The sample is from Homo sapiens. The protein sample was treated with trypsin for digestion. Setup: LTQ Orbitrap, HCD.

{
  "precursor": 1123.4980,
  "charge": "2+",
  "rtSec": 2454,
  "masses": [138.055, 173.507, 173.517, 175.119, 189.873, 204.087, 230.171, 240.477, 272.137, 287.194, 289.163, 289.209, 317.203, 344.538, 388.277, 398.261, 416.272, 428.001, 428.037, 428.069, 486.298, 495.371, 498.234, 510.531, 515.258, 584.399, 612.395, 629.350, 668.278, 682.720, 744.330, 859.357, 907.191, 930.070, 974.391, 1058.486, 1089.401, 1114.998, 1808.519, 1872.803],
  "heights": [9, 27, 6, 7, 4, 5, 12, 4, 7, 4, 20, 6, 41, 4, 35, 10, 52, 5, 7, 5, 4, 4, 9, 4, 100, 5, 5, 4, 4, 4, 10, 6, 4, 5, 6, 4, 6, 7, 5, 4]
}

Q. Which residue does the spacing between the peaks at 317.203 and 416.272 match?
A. The two peaks differ by 99.069; this matches valine (V), residue mass 99.068.

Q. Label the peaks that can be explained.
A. 175.119 = y1 | 289.163 = y2 | 515.258 = y4 | 744.330 = y6 | 859.357 = y7 | 974.391 = y8 | 317.203 = b1 | 416.272 = b2 | 612.395 = b4 | 272.137 = y2-NH3 | 498.234 = y4-NH3 | 398.261 = b2-H2O | 289.209 = a1 | 388.277 = a2 | 584.399 = a4 | 1114.998 = p-NH3(2+) | 230.171 = cleaved tag

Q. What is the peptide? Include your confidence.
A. [+229.1629]-SVPVTVDDDDDDNDPENR
Confidence: 99%

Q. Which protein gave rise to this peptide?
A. Transcriptional regulator ATRX (ATRX, P46100), residues 1253 to 1270.

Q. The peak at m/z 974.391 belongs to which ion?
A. The m/z 974.391 peak is y8, meaning the last 8 residues (DDNDPENR), charge 1+.

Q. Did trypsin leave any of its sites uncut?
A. No missed sites.

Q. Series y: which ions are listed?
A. y1, y2, y4, y6, y7 and y8.